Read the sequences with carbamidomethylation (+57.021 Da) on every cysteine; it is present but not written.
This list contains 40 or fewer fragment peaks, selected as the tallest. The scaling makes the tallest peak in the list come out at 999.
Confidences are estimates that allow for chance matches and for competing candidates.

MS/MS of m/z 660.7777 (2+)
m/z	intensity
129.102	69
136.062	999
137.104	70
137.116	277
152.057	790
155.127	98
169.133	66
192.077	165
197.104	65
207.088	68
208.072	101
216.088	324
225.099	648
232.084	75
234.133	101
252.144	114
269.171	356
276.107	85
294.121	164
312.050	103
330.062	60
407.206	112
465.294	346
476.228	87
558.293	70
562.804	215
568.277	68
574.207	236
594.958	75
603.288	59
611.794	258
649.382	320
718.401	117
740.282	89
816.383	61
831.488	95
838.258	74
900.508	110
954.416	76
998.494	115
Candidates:
- SHS[+79.9663]LS[+79.9663]PSPVNK[+8.0142] 0.99
Formula: C43[13C]6H83N13[15N]2O23P2
Species: Homo sapiens
Order not shown by the fragments: S1-H2, S3-L4, P6-S7, P8-V9
Assignments: y(1)-H2O at 137.116 | y(1) at 155.127 | a(2) at 197.104 | b(2)-H2O at 207.088 | b(2) at 225.099 | y(2)-NH3 at 252.144 | y(2) at 269.171 | b(3)-H3PO4 at 294.121 | b(4)-H3PO4 at 407.206 | y(4) at 465.294 | y(10)-H3PO4(2+) at 568.277 | b(5)-H3PO4 at 574.207 | parent-H3PO4(2+) at 611.794 | y(6) at 649.382 | y(7)-H3PO4 at 718.401 | y(7) at 816.383 | y(8)-H3PO4 at 831.488 | b(7)-H2O at 838.258 | b(9)-H3PO4 at 954.416 | y(9)-H3PO4 at 998.494

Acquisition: Source species: Homo sapiens. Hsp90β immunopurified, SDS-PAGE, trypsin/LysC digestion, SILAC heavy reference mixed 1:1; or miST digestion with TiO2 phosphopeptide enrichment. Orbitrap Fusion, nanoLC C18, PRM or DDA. The mass spectrometer used for acquisition was Orbitrap Fusion.